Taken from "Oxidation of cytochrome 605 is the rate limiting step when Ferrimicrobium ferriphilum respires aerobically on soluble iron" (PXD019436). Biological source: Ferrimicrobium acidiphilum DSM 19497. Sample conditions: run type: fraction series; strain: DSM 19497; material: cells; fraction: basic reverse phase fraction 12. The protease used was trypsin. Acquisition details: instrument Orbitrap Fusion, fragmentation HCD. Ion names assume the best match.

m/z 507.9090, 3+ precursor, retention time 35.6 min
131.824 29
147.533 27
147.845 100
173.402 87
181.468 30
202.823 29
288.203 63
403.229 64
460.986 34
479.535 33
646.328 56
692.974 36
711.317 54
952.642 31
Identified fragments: y2 +IR = 288.203, y3 +D = 403.229, y5 +GW = 646.328, b6-H2O = 711.317
Assignment: EFLHDSFGWDIR
Certainty: very likely, 90%
Other possibilities: n/a
Modified residues: none | Formula: C71H96N18O20 | Calculated monoisotopic mass: 1520.7048 Da | Precursor mass error: +0.2 ppm | Share of listed intensity explained: 35% | From protein: Isocitrate dehydrogenase [NADP] (icd2, A0A0D8FUQ2) | Protein's organism: Ferrimicrobium acidiphilum | Precursor neutral mass: 1520.705 Da | Stretches of unproven order: E1-F7, G8-W9, I11-R12